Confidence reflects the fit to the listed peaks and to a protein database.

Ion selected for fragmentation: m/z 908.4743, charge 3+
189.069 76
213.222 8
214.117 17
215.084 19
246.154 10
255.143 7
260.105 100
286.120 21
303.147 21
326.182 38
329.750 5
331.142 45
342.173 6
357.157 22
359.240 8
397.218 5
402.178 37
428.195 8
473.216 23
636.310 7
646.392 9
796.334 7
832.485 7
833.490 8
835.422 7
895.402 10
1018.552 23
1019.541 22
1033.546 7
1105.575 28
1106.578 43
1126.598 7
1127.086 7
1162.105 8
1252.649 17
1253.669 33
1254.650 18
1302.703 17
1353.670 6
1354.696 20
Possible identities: {"GMAAAAADHVAALDRPVSALYASPLER": "probable"}
PTMs: none
Chemical formula: C118H191N35O37S
Calculated monoisotopic mass: 2722.3861 Da
Explained intensity: 54%
Cleavages seen: 11 of 26
Neutral mass: 2722.401 Da
Order not shown by the fragments: G1-M2, A7-H9, A11-R15, P16-V17, A19-L20, Y21-R27
Fragment ions: 835.422 -> y7 | 1019.541 -> y9 | 1106.578 -> y10 | 1302.703 -> y12 | 189.069 -> b2 | 260.105 -> b3 | 331.142 -> b4 | 402.178 -> b5 | 473.216 -> b6 | 796.334 -> b9 | 895.402 -> b10 | 303.147 -> a4 | 214.117 -> internal-AAA

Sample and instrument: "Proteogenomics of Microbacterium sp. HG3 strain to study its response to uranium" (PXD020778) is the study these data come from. In terms of species, the sample is from Microbacterium sp. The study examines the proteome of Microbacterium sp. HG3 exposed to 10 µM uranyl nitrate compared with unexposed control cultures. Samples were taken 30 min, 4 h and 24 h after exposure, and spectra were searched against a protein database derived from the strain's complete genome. Conditions of this sample: strain: HG3. Peptides were produced with trypsin as the protease. Mass spectrometer: Q Exactive HF.